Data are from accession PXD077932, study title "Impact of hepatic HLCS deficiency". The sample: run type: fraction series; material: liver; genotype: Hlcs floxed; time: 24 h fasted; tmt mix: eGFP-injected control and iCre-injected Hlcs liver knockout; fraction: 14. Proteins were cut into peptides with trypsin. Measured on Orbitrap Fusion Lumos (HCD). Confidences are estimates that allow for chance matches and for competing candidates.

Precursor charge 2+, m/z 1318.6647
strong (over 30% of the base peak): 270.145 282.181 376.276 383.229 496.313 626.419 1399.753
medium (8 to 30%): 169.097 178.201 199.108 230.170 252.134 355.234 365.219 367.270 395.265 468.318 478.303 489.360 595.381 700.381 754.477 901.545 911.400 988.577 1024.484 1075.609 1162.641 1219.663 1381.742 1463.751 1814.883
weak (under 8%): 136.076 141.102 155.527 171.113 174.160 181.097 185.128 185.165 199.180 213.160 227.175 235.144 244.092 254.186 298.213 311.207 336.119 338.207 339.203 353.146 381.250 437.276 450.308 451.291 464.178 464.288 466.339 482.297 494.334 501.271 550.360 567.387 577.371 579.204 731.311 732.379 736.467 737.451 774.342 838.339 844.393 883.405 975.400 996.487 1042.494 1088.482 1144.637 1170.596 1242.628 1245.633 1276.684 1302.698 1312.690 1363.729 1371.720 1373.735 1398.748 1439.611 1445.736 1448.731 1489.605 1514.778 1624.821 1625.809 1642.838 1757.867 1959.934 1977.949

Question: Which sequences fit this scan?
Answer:
1. TPALIVYGDQDPM[Oxidation]GSSSFQHLK[TMT6plex], probability 95%

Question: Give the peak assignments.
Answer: 376.276 y_1, 489.360 y_2, 626.419 y_3, 754.477 y_4, 901.545 y_5, 988.577 y_6, 1075.609 y_7, 1162.641 y_8, 1219.663 y_9, 1463.751 y_11, 732.379 y_11^2, 199.108 b_2, 270.145 b_3, 383.229 b_4, 496.313 b_5, 595.381 b_6, 736.467 y_4-H2O, 737.451 y_4-NH3, 1144.637 y_8-H2O, 1302.698 y_10-CH4SO, 1399.753 y_11-CH4SO, 1445.736 y_11-H2O, 700.381 y_11-CH4SO^2, 1514.778 y_12-CH4SO, 1642.838 y_13-CH4SO, 1757.867 y_14-CH4SO, 1814.883 y_15-CH4SO, 1977.949 y_16-CH4SO, 181.097 b_2-H2O, 252.134 b_3-H2O, 365.219 b_4-H2O, 478.303 b_5-H2O, 577.371 b_6-H2O, 171.113 a_2, 355.234 a_4, 468.318 a_5, 567.387 a_6, 141.102 PA-CO internal, 169.097 PA internal, 185.128 AL internal, 185.165 IV-CO internal, 199.180 LI-CO internal, 213.160 IV internal, 227.175 LI internal, 244.092 DQ internal, 282.181 PAL internal, 298.213 ALI internal, 336.119 YGD internal, 395.265 PALI internal, 464.178 YGDQ internal, 494.334 PALIV internal, 136.076 immonium Y, 230.170 intact tag

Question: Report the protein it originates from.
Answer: Putative protein-lysine deacylase ABHD14B (Abhd14b, Q8VCR7), residues 152 to 173.